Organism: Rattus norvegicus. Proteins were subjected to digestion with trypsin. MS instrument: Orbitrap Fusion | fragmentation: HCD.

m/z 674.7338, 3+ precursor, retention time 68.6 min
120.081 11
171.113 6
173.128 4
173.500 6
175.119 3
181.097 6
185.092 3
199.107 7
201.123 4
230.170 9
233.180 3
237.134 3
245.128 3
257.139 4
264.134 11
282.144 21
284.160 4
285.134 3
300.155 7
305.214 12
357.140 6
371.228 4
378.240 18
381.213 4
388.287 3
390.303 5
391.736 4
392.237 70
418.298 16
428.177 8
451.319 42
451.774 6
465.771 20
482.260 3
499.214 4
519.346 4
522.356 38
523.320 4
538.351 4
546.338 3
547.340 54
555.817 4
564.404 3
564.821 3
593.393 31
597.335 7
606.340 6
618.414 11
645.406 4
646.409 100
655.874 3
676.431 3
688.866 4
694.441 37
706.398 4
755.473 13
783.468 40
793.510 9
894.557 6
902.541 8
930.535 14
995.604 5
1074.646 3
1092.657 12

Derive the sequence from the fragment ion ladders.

For the precursor at m/z 674.7338 in charge state 3+, the neutral mass is 2021.180 Da.

The y ions, taken from the C-terminus, build up from water plus a proton (19.018):
y1 451.319: +432.301 = K(+304.21)
y2 522.356: +71.037 = A
y3 593.393: +71.037 = A
y4 694.441: +101.048 = T
y5 793.510: +99.069 = V
y6 894.557: +101.047 = T
y7 995.604: +101.047 = T
y8 1092.657: +97.053 = P
From the final y ion to the full peptide (MH+): 929.53 = an unassigned stretch

b-ion ladder, read starting at the N-terminus, from a single proton (1.007):
b1 418.298: +417.291 = L/I with the terminal +304.21
b2 547.340: +129.042 = E
b3 646.409: +99.069 = V
b4 783.468: +137.059 = H
b5 930.535: +147.067 = F

Matched peptide: [TMTpro]-IEVHFPTTVTAAK[TMTpro]. Calculated mass: 2021.181 Da. Note that the steps do not separate L from I.

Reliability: 99%
Interpreted peaks: Imm-F = 120.081; int PT-CO = 171.113; int TV-CO = 173.128; int PT-H2O = 181.097; int PT = 199.107; int TV = 201.123; int VH = 237.134; int FP = 245.128; int HF-CO = 257.139; int PTT-H2O = 282.144; int HF = 285.134; int PTT = 300.155; whole tag = 305.214; a1 = 390.303; b4^2 = 392.237; b1 = 418.298; y1 = 451.319; b5^2 = 465.771; a2 = 519.346; y2 = 522.356; b2 = 547.340; b7-H2O^2 = 555.817; b7^2 = 564.821; y3 = 593.393; b8-H2O^2 = 606.340; a3 = 618.414; b3 = 646.409; b9-H2O^2 = 655.874; y4-H2O = 676.431; y4 = 694.441; b10-H2O^2 = 706.398; a4 = 755.473; b4 = 783.468; y5 = 793.510; y6 = 894.557; a5 = 902.541; b5 = 930.535; y7 = 995.604; y8-H2O = 1074.646; y8 = 1092.657